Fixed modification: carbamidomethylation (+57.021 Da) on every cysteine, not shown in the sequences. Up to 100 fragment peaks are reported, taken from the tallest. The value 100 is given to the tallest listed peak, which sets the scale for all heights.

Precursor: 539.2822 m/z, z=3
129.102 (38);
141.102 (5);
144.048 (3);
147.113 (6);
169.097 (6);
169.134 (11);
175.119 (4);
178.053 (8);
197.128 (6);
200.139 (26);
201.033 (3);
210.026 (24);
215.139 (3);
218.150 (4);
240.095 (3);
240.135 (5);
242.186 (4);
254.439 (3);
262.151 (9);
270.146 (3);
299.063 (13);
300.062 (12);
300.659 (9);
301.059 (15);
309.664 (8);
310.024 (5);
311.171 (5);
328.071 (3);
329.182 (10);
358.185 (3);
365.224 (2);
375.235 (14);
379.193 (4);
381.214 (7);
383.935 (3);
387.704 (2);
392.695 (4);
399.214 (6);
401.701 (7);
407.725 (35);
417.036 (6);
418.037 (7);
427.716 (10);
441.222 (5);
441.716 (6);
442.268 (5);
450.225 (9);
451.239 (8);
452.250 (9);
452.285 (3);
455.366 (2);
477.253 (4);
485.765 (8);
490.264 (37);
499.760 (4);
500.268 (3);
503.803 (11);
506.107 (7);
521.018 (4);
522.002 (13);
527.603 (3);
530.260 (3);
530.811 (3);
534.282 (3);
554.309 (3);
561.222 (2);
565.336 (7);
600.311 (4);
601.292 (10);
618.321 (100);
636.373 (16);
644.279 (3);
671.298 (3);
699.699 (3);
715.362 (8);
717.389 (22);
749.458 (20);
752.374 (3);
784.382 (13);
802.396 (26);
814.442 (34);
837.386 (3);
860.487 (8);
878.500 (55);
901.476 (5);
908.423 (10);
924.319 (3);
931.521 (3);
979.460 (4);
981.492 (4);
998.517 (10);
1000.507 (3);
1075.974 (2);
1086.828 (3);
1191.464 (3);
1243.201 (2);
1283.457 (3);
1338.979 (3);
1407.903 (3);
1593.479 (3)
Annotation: y_5 = 618.321, y_4 = 490.264, y_7++ = 407.725, y_7 = 814.442, b_7 = 802.396, y_6 = 717.389, y_3 = 375.235, b_7-H2O = 784.382, int. PV-CO = 169.134, y_5-NH3 = 601.292, b_9 = 998.517, y_2 = 262.151, y_5-H2O++ = 300.659, b_8++ = 450.225, y_5++ = 309.664, y_8++ = 451.239, b_6 = 715.362, b_7++ = 401.701, y_7-NH3++ = 399.214, int. PV = 197.128, b_8-NH3++ = 441.716, b_8-H2O++ = 441.222, y_8 = 901.476, b_2 = 242.186, b_7-H2O++ = 392.695, b_9-NH3 = 981.492, y_5-H2O = 600.311, b_9++ = 499.760, y_1 = 175.119, b_4 = 500.268, b_6++ = 358.185
Matches:
#1 IKEETNSPVQDLSR	0.98
Chemical formula: C67H114N20O26
Precursor error: +2.1 ppm
Matched intensity: 47%
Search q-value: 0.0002
Precursor neutral mass: 1614.825 Da
Order not fixed by the main ion series: I1-K2, T5-N6

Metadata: Taxonomy: Dehalococcoides mccartyi CBDB1. Sample conditions: strain: CBDB1; material: cells; medium: carbonate-buffered synthetic medium with acetate, hydrogen and 1,2,3-trichlorobenzene. The proteins had been digested by trypsin.